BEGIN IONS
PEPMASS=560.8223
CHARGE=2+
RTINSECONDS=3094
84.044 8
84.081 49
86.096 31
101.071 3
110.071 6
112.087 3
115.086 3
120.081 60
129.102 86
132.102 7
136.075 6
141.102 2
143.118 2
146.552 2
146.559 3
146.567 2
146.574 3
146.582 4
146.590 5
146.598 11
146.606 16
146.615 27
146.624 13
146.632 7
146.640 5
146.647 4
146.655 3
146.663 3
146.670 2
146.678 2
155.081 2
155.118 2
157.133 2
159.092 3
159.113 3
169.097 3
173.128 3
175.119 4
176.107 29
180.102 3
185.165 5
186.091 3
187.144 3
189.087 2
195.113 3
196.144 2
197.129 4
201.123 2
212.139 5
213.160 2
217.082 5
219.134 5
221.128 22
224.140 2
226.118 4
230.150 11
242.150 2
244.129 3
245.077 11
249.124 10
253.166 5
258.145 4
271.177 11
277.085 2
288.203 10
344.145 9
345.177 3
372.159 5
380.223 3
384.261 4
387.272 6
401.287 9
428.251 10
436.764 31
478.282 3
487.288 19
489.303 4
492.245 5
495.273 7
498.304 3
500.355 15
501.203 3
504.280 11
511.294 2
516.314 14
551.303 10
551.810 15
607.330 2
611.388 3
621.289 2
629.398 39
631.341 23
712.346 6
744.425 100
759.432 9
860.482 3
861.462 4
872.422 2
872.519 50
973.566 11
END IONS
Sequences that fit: {"FTKDEVIRL": "very strong"}
Chemical formula: C51H85N13O15; Calculated mass: 1119.6288 Da; Mass error: +1.1 ppm; Matched intensity: 56%; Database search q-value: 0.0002; Precursor neutral mass: 1119.630 Da
Labelled peaks:
744.43: y6
120.08: imm. F
872.52: y7
84.08: imm. K-17
629.40: y5
86.10: imm. L/I
436.76: y7(2+)
221.13: a2
487.29: y8(2+)
500.36: y4
230.15: int(TK)
245.08: int(DE)
973.57: y8
271.18: y2-17
288.20: y2
428.25: y7-17(2+)
249.12: b2
344.15: int(DEV)
401.29: y3
84.04: imm. E-18
495.27: b8(2+)
132.10: y1
185.17: int(VI-28)
492.25: b4
212.14: int(TK-18)
217.08: int(DE-28)
384.26: y3-17
244.13: int(KD)
112.09: imm. R-17
611.39: y5-18
478.28: y8-18(2+)
498.30: int(EVIR)
345.18: int(TKD)
213.16: int(VI)
621.29: b5

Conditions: The sample derives from Homo sapiens. Experimental condition: run type: fraction series; strain: SK-N-MC expressing HLA-A*02:01; material: cells; health: Ewing sarcoma; treatment: interferon gamma; dose: 100 IU/mL; time: 24 h; extract: HLA class I peptides (bb7.2 immunoprecipitation); fraction: 1. Was there a digestion step? No, the peptides were measured without protease treatment. Spectra from Orbitrap Fusion, fragmentation method HCD.